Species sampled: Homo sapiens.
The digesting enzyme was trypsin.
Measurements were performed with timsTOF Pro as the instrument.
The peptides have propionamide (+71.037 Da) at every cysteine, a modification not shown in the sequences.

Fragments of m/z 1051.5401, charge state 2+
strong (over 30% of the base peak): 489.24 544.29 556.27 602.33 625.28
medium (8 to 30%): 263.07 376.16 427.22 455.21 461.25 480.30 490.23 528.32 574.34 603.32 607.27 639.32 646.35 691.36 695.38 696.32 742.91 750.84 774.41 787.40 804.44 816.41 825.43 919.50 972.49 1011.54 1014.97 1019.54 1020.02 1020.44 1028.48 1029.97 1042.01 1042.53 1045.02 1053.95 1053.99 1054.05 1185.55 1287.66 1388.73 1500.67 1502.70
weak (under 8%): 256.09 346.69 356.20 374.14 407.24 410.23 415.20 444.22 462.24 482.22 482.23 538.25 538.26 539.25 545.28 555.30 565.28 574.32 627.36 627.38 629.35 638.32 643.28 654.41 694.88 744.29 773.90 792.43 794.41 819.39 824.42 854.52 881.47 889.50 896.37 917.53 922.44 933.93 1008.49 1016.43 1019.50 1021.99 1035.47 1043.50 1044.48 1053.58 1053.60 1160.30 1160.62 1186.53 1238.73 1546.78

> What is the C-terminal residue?
K, lysine.

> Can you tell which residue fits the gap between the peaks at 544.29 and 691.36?
The observed gap, 147.07, agrees with the residue mass of phenylalanine (F), 147.07.

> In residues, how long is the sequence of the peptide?
It contains 18 residues.

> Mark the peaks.
b5 (556.27), y4 (544.29), b6-H2O (625.28), y5 (691.36), b4 (455.21), b7-H2O (696.32), y6 (804.44), y11 (1388.73), parent-H2O++ (1042.53), y10 (1287.66), b11 (1185.55), y14-CH4SO++ (792.43), y3 (407.24), y13 (1546.78), y7 (917.53), y5-CH4SO (627.36), y13++ (773.90), y14++ (824.42), b5-H2O (538.25), y11++ (694.88)

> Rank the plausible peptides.
(-17.03)-QTEITSATQNQLLFHM(+15.99)LK
Assignment confidence: 99%

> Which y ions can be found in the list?
y3, y4, y5, y6, y7, y10, y11, y13 and y14.

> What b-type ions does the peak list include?
b4, b5 and b11.

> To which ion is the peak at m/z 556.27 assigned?
The ion at m/z 556.27 is b5, corresponding to the first 5 residues (QTEIT), charge 1+.

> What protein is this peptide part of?
Kinesin-like protein KIF21A (KIF21A, Q7Z4S6), residues 1071 to 1088.